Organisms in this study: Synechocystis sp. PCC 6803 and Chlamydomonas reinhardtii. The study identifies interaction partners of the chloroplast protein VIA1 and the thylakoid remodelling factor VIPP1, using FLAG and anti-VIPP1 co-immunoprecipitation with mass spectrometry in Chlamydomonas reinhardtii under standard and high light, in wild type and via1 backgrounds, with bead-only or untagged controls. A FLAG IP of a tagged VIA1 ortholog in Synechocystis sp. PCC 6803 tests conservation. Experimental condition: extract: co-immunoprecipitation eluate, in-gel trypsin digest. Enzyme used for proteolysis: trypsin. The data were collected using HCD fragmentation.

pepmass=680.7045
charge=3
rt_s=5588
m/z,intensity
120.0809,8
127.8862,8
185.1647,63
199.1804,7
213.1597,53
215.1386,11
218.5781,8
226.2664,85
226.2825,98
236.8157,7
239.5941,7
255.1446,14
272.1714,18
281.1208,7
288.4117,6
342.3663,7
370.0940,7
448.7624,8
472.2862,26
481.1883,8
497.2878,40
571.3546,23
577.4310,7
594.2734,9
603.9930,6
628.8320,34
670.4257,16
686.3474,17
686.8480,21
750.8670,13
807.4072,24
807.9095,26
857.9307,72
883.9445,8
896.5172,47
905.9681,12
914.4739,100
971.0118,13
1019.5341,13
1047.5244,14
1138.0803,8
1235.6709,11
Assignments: 272.1714 y2 | 472.2862 y4 | 571.3546 y5 | 670.4257 y6 | 896.5172 y8 | 448.7624 y8²⁺ | 497.2878 y9²⁺ | 686.3474 y13²⁺ | 750.8670 y14²⁺ | 807.4072 y15²⁺ | 857.9307 y16²⁺ | 914.4739 y17²⁺ | 971.0118 y18²⁺ | 213.1597 b2 | 1047.5244 b10 | 255.1446 y2-NH3 | 905.9681 y17-NH3²⁺ | 185.1647 a2 | 1019.5341 a10 | 215.1386 LT internal | 481.1883 TLED(+21.98) internal | 686.8480 y13²⁺ 13C | 807.9095 y15²⁺ 13C
Best match: VLLTLEDGPSPPEVVTVPR + a sodium ion in place of a proton (+21.982 Da) (site open)
Estimated confidence: 90%